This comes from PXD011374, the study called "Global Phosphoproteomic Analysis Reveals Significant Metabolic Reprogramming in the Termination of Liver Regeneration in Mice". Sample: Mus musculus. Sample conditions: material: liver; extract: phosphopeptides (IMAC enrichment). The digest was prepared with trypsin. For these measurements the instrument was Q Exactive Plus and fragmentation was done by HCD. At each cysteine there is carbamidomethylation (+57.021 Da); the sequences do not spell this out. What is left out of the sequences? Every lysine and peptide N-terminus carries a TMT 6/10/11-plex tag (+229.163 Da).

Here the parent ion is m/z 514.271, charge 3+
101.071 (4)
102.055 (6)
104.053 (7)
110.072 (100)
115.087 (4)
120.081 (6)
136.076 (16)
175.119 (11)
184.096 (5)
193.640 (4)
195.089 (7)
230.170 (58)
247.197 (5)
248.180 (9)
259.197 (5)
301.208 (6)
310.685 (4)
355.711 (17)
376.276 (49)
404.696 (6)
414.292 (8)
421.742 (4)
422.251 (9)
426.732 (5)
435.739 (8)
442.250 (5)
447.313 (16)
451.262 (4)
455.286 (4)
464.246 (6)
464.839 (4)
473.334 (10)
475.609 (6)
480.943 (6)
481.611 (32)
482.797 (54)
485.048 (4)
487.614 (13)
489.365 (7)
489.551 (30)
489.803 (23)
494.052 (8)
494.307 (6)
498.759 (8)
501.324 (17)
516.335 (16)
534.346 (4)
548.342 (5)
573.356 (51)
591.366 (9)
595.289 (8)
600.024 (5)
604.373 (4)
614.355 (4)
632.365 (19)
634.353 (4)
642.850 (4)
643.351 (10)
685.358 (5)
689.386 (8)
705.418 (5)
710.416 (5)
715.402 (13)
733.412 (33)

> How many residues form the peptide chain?
It has 10 residues.

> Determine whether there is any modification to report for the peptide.
Yes, record phosphorylation on S8.

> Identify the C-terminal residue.
Lysine [K].

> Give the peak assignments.
376.28 y1, 447.31 y2, 404.70 y5^2+, 301.21 b1, 414.29 b2, 501.32 b3, 632.37 b4, 733.41 b5, 435.74 b6^2+, 464.25 b7^2+, 516.34 y3-H3PO4, 573.36 y4-H3PO4, 710.42 y5-H3PO4, 355.71 y5-H3PO4^2+, 614.36 b4-H2O, 715.40 b5-H2O, 426.73 b6-H2O^2+, 498.76 b8-H3PO4^2+, 604.37 a4, 705.42 a5, 481.61 p-H3PO4^3+, 195.09 int HG, 104.05 imm M, 110.07 imm H, 230.17 intact tag

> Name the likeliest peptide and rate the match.
ALSMTHGS(+79.97)AK
Confidence: confident

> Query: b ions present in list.
b1, b2, b3, b4, b5, b6 and b7.

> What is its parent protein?
Sodium-dependent phosphate transporter 2 (Slc20a2, Q80UP8), residues 314 to 323.

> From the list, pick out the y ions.
y1, y2 and y5.

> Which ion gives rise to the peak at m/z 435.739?
m/z 435.739 is identified as b6^2+, representing the first 6 residues (ALSMTH), charge 2+.